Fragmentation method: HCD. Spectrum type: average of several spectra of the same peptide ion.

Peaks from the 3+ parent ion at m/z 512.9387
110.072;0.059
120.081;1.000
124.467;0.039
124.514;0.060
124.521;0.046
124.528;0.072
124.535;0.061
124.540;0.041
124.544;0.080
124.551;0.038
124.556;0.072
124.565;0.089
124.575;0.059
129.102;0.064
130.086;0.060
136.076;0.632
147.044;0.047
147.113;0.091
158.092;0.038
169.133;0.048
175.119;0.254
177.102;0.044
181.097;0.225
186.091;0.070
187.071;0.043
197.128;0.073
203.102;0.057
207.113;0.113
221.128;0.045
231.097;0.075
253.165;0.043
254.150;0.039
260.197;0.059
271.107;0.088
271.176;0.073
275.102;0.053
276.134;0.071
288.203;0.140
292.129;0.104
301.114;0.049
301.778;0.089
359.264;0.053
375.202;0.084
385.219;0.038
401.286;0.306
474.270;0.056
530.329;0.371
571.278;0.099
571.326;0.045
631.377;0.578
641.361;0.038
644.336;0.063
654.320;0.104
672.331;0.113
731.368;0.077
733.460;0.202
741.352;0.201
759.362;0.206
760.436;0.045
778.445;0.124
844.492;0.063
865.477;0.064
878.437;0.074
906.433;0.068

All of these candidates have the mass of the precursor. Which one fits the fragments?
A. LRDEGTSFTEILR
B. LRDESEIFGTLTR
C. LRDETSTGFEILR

Answer: A
Matching the b and y ions to the spectrum gives 12 for A, 2 for B and 5 for C.

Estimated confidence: near certain, 99%
Peaks accounted for:
y1 175.119
y2 288.203
y3 401.286
y4 530.329
y5 631.377
y6 778.445
y7 865.477
b3 385.219
b5 571.278
b6 672.331
b7 759.362
b8 906.433
y1-NH3 158.092
y2-NH3 271.176
y6-H2O 760.436
b2-NH3 253.165
b6-H2O 654.320
b7-H2O 741.352
a6 644.336
a7 731.368
a8 878.437
int EG 187.071
int TE-CO 203.102
int TE 231.097
imm. F 120.081